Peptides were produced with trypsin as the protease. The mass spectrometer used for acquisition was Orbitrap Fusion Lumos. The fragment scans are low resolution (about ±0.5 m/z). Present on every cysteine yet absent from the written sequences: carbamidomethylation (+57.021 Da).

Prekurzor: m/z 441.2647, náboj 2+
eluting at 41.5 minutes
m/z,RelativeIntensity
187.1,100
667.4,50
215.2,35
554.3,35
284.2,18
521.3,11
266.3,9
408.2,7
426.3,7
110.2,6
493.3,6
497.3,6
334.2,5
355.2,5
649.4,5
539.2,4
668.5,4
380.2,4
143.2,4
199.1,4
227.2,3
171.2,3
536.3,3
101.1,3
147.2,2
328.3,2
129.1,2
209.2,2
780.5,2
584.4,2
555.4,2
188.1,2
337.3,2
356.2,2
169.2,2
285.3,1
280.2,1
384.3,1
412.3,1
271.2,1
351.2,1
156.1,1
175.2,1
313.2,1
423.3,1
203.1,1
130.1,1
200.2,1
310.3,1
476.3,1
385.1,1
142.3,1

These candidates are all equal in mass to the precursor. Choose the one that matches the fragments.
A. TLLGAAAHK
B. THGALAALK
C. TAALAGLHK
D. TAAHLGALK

A, namely TLLGAAAHK.

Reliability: 99%
Ions assigned:
y1	147.2
y2	284.2
y3	355.2
y4	426.3
y5	497.3
y6	554.3
y7	667.4
y7²⁺	334.2
b2	215.2
b3	328.3
y1-H2O	129.1
y2-H2O	266.3
y4-H2O	408.2
y6-H2O	536.3
y7-H2O	649.4
a2	187.1
imm(H)	110.2
y3 M+1	356.2
y6 M+1	555.4
y7 M+1	668.5